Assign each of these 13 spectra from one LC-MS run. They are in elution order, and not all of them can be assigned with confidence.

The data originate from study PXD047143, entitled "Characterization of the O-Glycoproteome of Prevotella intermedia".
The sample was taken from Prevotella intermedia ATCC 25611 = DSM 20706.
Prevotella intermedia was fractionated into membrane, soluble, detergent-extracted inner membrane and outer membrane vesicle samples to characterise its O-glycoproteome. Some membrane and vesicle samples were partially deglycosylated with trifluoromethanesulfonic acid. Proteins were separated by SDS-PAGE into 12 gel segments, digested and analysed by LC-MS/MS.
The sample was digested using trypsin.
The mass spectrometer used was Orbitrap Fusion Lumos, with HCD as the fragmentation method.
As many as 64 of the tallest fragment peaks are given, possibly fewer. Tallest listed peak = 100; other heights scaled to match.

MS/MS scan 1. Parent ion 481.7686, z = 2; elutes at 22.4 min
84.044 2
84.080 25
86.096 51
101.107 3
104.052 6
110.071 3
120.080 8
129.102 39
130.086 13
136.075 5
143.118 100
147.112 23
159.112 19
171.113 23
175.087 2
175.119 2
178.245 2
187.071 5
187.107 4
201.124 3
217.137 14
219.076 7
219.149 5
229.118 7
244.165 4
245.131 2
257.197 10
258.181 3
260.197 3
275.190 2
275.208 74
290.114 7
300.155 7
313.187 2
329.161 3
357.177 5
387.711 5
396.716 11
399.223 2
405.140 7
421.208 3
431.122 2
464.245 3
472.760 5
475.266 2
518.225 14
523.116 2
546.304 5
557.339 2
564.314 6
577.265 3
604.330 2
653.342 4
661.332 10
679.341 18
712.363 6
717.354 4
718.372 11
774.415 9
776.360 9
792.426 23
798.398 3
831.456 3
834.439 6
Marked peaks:
84.080 → imm. K-NH3
86.096 → imm. L/I
101.107 → imm. K
129.102 → y1-H2O
130.086 → y1-NH3
143.118 → a2
147.112 → y1
171.113 → b2
187.071 → int DA
201.124 → int ID-CO
229.118 → int ID
257.197 → y2-H2O
258.181 → y2-NH3
275.208 → y2
290.114 → int AW(diox)
300.155 → int IDA
387.711 → y6-H2O^2
396.716 → y6^2
399.223 → b4
405.140 → int DAW(diox)
472.760 → precursor-H2O^2
475.266 → y3-H2O
518.225 → int IDAW(diox)
546.304 → y4-H2O
564.314 → y4
661.332 → y5-H2O
679.341 → y5
774.415 → y6-H2O
792.426 → y6
Sequence: GIIDAW(diox)KK
Confidence in the match: very likely
Mods: dioxidation on W6 | Error: -0.7 ppm | Intensity explained: 75% | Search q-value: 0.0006 | Measured neutral mass: 961.523 Da

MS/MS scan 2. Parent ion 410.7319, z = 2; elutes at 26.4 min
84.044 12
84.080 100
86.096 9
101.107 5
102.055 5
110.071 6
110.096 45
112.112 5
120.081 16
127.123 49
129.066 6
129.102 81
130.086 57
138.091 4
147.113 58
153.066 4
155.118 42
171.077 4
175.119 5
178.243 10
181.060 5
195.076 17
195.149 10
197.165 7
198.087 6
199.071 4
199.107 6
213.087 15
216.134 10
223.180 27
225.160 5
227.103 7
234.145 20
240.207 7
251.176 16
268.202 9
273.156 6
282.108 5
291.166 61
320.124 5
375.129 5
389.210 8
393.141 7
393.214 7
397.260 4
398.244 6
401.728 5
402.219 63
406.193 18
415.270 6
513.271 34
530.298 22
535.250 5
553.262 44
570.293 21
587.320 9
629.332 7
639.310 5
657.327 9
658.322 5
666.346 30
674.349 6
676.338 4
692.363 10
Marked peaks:
84.080 → imm. K-NH3
86.096 → imm. L/I
101.107 → imm. K
120.081 → imm. F
127.123 → a1
129.102 → y1-H2O
130.086 → y1-NH3
147.113 → y1
155.118 → b1
216.134 → y2-H2O
234.145 → y2
240.207 → a2
251.176 → b2-NH3
268.202 → b2
273.156 → y3-H2O
291.166 → y3
320.124 → int FDG
397.260 → b3-H2O
398.244 → b3-NH3
401.728 → precursor-H2O^2
402.219 → precursor-NH3^2
406.193 → y4
415.270 → b3
513.271 → b4-NH3
530.298 → b4
535.250 → y5-H2O
553.262 → y5
570.293 → b5-NH3
587.320 → b5
657.327 → b6-NH3
666.346 → y6
674.349 → b6
Sequence: (+26)-KLFDGSK
Confidence in the match: very likely
Mods: an acetaldehyde adduct on the N-terminus | Error: +0.2 ppm | Intensity explained: 75% | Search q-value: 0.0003 | Measured neutral mass: 819.449 Da

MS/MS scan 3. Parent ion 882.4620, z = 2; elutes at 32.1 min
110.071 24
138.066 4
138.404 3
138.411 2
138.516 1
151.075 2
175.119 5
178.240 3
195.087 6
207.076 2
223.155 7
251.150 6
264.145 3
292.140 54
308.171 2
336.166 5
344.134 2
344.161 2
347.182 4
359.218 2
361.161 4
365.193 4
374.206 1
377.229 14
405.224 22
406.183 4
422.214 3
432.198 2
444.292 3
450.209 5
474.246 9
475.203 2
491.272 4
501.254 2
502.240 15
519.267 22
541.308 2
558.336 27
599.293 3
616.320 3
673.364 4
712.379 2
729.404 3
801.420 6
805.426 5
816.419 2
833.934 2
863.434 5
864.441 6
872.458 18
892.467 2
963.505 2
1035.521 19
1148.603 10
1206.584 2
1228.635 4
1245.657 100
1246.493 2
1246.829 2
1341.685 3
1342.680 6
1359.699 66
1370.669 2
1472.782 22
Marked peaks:
110.071 → imm. H
175.119 → y1
195.087 → int GH
223.155 → int HI-CO
251.150 → int HI
264.145 → a3
292.140 → b3
308.171 → int GHI
365.193 → int HIN
374.206 → int PLY
377.229 → a4
405.224 → b4
422.214 → int GHIN
444.292 → y4
491.272 → a5
501.254 → b5-H2O
502.240 → b5-NH3
519.267 → b5
541.308 → y5-NH3
558.336 → y5
599.293 → b6-NH3
616.320 → b6
673.364 → y6
712.379 → b7-NH3
729.404 → b7
801.420 → y7
805.426 → y14^2
833.934 → y15^2
872.458 → y8
892.467 → b8
963.505 → b9
1035.521 → y9
1148.603 → y10
1206.584 → b11
1228.635 → y11-NH3
1245.657 → y11
1341.685 → y12-H2O
1342.680 → y12-NH3
1359.699 → y12
1472.782 → y13
Sequence: PGHINPLYAQDNGVLR
Confidence in the match: near certain
Mods: none | Error: -1.1 ppm | Intensity explained: 87% | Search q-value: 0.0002 | Measured neutral mass: 1762.909 Da

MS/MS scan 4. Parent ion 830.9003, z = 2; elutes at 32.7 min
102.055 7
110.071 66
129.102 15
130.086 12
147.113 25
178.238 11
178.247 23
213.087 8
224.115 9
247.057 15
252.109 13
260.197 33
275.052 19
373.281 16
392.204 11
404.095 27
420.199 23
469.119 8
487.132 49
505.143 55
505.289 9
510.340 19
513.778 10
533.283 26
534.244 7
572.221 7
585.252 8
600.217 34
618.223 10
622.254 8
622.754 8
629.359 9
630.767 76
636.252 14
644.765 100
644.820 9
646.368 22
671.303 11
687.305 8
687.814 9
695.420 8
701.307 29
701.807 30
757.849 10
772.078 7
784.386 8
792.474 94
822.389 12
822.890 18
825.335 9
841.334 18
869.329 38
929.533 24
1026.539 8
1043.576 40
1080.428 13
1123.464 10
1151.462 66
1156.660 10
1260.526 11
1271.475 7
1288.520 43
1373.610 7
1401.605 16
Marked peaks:
102.055 → imm. E
110.071 → imm. H
129.102 → y1-H2O
130.086 → y1-NH3
147.113 → y1
224.115 → int NH-CO
247.057 → a2
252.109 → int NH
260.197 → y2
275.052 → b2
373.281 → y3
404.095 → b3
420.199 → int HPNA
487.132 → b4-H2O
505.143 → b4
510.340 → y4
513.778 → y9-NH3^2
533.283 → int PNAHL
600.217 → b5-H2O
618.223 → b5
629.359 → y11^2
636.252 → b11-NH3^2
644.765 → b11^2
646.368 → int PNAHLI
695.420 → y6
701.307 → b12^2
701.807 → b12^2 M+1
757.849 → b13^2
792.474 → y7
822.389 → precursor-NH3^2
822.890 → precursor-NH3^2 M+1
841.334 → a7
869.329 → b7
929.533 → y8
1043.576 → y9
1080.428 → b9
1123.464 → a10
1151.462 → b10
1156.660 → y10
1260.526 → a11
1288.520 → b11
1373.610 → a12
1401.605 → b12
Sequence: C(pyrocam)METINHPNAHLIK
Confidence in the match: likely
Measured neutral mass: 1659.786 Da

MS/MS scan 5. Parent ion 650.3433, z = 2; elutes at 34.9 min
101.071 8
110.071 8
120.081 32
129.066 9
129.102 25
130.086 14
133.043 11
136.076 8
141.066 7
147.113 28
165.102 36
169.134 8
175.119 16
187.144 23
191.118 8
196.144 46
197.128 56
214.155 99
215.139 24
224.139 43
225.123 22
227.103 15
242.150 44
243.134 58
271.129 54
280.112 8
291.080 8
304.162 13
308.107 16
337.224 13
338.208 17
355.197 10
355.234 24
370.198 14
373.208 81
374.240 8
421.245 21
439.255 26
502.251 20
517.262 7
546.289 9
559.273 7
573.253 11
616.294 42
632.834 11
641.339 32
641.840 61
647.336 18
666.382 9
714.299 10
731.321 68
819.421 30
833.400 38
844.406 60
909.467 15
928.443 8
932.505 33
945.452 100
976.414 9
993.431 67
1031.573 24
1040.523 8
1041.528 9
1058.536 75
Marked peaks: none made
Sequence: unassigned
Measured neutral mass: 1298.672 Da

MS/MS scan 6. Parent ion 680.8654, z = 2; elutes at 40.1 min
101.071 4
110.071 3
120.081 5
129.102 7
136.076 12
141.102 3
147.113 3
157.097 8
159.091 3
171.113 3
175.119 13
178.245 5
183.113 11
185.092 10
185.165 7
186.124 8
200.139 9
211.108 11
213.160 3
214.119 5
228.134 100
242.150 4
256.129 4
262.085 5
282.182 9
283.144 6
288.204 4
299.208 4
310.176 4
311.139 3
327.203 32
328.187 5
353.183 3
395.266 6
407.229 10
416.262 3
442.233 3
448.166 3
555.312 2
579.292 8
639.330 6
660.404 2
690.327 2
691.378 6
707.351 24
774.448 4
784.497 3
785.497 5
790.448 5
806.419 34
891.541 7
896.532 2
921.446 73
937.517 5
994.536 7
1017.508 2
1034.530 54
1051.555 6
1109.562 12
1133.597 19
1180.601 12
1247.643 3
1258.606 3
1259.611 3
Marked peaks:
101.071 → imm. Q
175.119 → y1
185.165 → int VL-CO
186.124 → int NV-CO
200.139 → a2
211.108 → b2-NH3
213.160 → int VL
214.119 → int NV
228.134 → b2
242.150 → int QI
288.204 → y2
299.208 → a3
310.176 → b3-NH3
327.203 → b3
328.187 → int VLD
416.262 → y3
442.233 → int NVLD
555.312 → b5
579.292 → y4
690.327 → y5-NH3
707.351 → y5
806.419 → y6
921.446 → y7
1017.508 → y8-NH3
1034.530 → y8
1133.597 → y9
1247.643 → y10
Sequence: LNVLDVQM(diox)QIR
Confidence in the match: very likely
Mods: dioxidation on M8 | Error: -1.3 ppm | Intensity explained: 68% | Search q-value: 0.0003 | Measured neutral mass: 1359.716 Da

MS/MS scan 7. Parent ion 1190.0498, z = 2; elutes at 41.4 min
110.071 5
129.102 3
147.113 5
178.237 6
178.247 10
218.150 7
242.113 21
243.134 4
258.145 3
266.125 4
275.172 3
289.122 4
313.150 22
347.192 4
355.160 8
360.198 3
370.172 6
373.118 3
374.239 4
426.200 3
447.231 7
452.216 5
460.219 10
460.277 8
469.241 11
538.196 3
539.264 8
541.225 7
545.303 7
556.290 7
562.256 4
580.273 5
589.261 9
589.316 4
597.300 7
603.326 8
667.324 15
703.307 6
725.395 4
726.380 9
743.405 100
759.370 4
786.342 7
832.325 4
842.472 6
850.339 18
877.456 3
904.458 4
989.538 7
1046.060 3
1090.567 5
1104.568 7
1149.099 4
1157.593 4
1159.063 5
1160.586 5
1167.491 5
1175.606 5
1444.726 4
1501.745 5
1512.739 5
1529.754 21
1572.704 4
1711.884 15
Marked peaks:
129.102 → y1-H2O
147.113 → y1
242.113 → b3
258.145 → y2-NH3
275.172 → y2
313.150 → b4
355.160 → int PQE
370.172 → int PTGN
374.239 → y3
426.200 → int PQEA
460.219 → b5
469.241 → int PTGNV
538.196 → int FENM(ox)
541.225 → int PQEAD
545.303 → y5
589.261 → b6
597.300 → int PTGNVQ
703.307 → b7
725.395 → y7-H2O
726.380 → y7-NH3
743.405 → y7
786.342 → b8-CH4SO
832.325 → b8-H2O
842.472 → y8
850.339 → b8
989.538 → y9
1104.568 → y10
1157.593 → y11-H2O
1175.606 → y11
1512.739 → y14-NH3
1529.754 → y14
1572.704 → b15-CH4SO
Sequence: (+26)-SGAAFENM(ox)PQEADFVPTGNVQK
Confidence in the match: very likely
Mods: an acetaldehyde adduct on the N-terminus and oxidation on M8 | Error: +0.1 ppm | Intensity explained: 65% | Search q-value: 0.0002 | Measured neutral mass: 2378.085 Da

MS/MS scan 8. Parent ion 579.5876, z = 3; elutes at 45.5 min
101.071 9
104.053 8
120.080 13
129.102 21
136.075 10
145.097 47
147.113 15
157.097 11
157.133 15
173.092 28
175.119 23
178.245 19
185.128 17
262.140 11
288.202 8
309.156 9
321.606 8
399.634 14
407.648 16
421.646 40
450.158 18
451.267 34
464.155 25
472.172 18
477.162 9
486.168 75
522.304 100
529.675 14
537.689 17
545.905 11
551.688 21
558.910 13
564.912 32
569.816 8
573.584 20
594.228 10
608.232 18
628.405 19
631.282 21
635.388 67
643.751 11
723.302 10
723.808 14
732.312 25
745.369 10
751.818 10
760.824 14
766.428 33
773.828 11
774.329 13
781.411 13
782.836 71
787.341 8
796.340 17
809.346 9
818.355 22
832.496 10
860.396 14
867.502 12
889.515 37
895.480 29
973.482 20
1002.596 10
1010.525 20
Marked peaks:
101.071 → imm. Q
104.053 → imm. M
136.075 → imm. Y
145.097 → a2
157.133 → int LA-CO
173.092 → b2
175.119 → y1
185.128 → int LA
288.202 → y2
451.267 → y3
522.304 → y4
545.905 → y14^3
573.584 → precursor-H2O^3
631.282 → y10^2
635.388 → y5
723.302 → y12-H2O^2
723.808 → y12-H2O^2 M+1
732.312 → y12^2
766.428 → y6
773.828 → y13-H2O^2
774.329 → y13-NH3^2
782.836 → y13^2
809.346 → y14-H2O^2
818.355 → y14^2
Sequence: TATSDQAEEMLAYIR with a calcium ion in place of two protons (+37.947 Da); the site is not settled
Confidence in the match: very likely
Measured neutral mass: 1735.741 Da

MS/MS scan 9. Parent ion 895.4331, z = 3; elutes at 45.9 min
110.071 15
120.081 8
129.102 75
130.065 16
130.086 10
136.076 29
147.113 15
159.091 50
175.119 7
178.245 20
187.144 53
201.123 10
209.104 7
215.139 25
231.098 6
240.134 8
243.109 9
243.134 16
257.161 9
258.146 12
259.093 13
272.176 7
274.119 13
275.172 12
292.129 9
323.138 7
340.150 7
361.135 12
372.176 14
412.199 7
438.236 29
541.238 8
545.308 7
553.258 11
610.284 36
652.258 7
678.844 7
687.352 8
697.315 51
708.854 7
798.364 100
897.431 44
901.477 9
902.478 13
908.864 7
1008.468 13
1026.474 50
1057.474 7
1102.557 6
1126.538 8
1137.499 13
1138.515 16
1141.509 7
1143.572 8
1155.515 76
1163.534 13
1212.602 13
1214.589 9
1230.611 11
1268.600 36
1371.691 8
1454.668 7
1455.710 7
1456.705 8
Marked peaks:
129.102 → y1-H2O
130.086 → y1-NH3
136.076 → imm. Y
147.113 → y1
159.091 → imm. W
187.144 → a2
201.123 → int VT
215.139 → b2
231.098 → int EE-CO
243.109 → int NQ
243.134 → int LE
257.161 → y2-H2O
258.146 → y2-NH3
259.093 → int EE
274.119 → int SW
275.172 → y2
292.129 → int YQ
361.135 → int TSGD
372.176 → int IEE
438.236 → y3
545.308 → b4
553.258 → y4
610.284 → y5
697.315 → y6
708.854 → b11^2
798.364 → y7
897.431 → y8
901.477 → b7
1008.468 → y9-H2O
1026.474 → y9
1137.499 → y10-H2O
1143.572 → b9
1155.515 → y10
1212.602 → b10-H2O
1230.611 → b10
1268.600 → y11
1454.668 → y12
Sequence: TIKW(ox)NLENQSWIEEVTSGDYQK
Confidence in the match: likely
Measured neutral mass: 2683.277 Da

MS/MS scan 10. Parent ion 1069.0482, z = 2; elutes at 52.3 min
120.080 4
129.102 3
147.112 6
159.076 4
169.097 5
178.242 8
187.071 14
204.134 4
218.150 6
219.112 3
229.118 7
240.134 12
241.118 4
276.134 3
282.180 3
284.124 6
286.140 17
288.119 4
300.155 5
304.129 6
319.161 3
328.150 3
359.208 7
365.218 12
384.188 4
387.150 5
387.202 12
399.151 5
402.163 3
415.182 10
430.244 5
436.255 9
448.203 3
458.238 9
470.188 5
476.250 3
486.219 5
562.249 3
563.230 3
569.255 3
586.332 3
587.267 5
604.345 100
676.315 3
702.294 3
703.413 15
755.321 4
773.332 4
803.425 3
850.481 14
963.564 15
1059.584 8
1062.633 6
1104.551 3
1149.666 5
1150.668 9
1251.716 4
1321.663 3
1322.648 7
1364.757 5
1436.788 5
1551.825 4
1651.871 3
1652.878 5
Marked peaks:
120.080 → imm. F
129.102 → y1-H2O
147.112 → y1
159.076 → a2
169.097 → int PA
187.071 → b2
218.150 → y2
219.112 → int AF
229.118 → int VE
240.134 → int PAA
286.140 → b3
288.119 → int ATN(deam)
300.155 → int AVE
365.218 → y3
387.202 → int PAAF
402.163 → int TN(deam)AN
415.182 → b4
436.255 → y4
458.238 → int PAAFA
486.219 → b5
569.255 → b6-H2O
587.267 → b6
604.345 → y6
702.294 → b7
703.413 → y7
755.321 → b8-H2O
773.332 → b8
850.481 → y8
963.564 → y9
1062.633 → y10
1149.666 → y11
1364.757 → y13
1651.871 → y16
1652.878 → y16 M+1
Sequence: DAVEATN(deam)ANTSVIFVPAAFAK
Confidence in the match: very likely
Mods: deamidation on N7 | Error: +3.7 ppm | Intensity explained: 71% | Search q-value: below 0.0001 | Measured neutral mass: 2136.082 Da

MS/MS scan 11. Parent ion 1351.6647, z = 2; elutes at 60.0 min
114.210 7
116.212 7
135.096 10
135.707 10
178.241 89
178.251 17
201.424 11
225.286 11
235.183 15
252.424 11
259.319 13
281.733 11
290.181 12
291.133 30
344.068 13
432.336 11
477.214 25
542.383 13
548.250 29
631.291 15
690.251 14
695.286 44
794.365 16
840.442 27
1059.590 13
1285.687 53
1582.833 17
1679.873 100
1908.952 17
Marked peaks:
291.133 → b2
477.214 → b3
548.250 → b4
631.291 → b5-CH4SO
695.286 → b5
840.442 → y15^2
1059.590 → y9
1285.687 → y11
1582.833 → y14
1679.873 → y15
Sequence: (+26)-TYWAM(ox)VQTPPAEPEGTLTNWLVR
Confidence in the match: toss-up
Measured neutral mass: 2701.315 Da

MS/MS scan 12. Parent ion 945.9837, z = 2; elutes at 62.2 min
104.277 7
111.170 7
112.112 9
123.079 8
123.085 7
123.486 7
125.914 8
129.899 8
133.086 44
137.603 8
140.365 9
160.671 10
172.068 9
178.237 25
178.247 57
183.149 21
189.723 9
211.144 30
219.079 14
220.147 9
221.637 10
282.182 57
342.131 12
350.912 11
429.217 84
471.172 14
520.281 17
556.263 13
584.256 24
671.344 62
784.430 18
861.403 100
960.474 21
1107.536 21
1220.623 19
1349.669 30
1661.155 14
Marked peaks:
112.112 → a1
183.149 → a2
211.144 → b2
219.079 → int AM(ox)
282.182 → b3
342.131 → int PED
429.217 → b4
471.172 → int PEDE
520.281 → y4
584.256 → int PEDEL
671.344 → b6
784.430 → b7
861.403 → y7
960.474 → y8
1107.536 → y9
1220.623 → y10
1349.669 → y11
Sequence: (+26)-IAAM(ox)IELFVPEDELMK
Confidence in the match: very likely
Mods: an acetaldehyde adduct on the N-terminus and oxidation on M4 | Error: +0.5 ppm | Intensity explained: 66% | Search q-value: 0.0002 | Measured neutral mass: 1889.953 Da

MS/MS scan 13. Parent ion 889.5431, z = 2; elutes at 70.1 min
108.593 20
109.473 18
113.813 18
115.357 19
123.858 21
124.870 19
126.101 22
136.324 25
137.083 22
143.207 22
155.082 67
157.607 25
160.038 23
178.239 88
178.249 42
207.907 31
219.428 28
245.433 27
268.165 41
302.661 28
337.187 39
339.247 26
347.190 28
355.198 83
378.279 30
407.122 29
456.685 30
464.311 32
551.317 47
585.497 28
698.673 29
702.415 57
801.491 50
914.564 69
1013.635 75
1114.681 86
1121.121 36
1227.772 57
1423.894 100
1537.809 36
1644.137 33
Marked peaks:
155.082 → b2
268.165 → b3
337.187 → b4-H2O
355.198 → b4
551.317 → b6
702.415 → y7
801.491 → y8
914.564 → y9
1013.635 → y10
1114.681 → y11
1227.772 → y12
1423.894 → y14
Sequence: (+26)-AGISPVLTVLVATAQALK
Confidence in the match: very likely
Mods: an acetaldehyde adduct on the N-terminus | Error: +0.2 ppm | Intensity explained: 48% | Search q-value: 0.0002 | Measured neutral mass: 1777.072 Da